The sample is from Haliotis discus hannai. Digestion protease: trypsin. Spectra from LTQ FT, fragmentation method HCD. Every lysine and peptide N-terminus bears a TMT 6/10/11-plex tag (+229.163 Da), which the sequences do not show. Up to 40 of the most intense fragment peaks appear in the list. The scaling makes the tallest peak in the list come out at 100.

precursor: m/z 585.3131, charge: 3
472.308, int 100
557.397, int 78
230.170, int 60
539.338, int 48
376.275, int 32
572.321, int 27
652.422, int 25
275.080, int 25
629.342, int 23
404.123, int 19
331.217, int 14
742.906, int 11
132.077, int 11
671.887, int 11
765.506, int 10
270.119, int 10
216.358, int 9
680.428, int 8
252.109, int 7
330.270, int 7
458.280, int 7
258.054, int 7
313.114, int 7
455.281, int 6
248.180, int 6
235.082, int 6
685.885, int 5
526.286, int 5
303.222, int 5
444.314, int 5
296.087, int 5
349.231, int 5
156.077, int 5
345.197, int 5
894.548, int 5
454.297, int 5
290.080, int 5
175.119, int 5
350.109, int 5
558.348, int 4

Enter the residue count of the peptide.
Number of residues: 13.

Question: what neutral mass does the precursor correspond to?
The neutral mass is 1752.917 Da, from (m/z − 1.00728) × 3.

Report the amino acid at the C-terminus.
That is asparagine (N).

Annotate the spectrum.
- y2 +HN, 270.119
- b1 +T, 331.217
- b4^2+ +PLR, 349.231
- b8^2+, 572.321
- b9^2+ +N, 629.342
- b10^2+ +I, 685.885
- b11^2+ +N, 742.906
- y2-H2O, 252.109
- b4-NH3, 680.428
- a1, 303.222
- cleaved tag, 230.170

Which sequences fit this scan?
TPLRPFSDNINHN
Match confidence: very strong

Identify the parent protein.
Hemocyanin type 1 (A0A7R6RYX0), residues 2753 to 2765.

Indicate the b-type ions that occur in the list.
b1, b4, b8, b9, b10 and b11.

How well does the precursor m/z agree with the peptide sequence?
Since the calculated m/z is 585.3110, the error works out to +3.7 ppm.

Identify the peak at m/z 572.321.
The ion b8^2+ accounts for m/z 572.321: the first 8 residues (TPLRPFSD), charge 2+.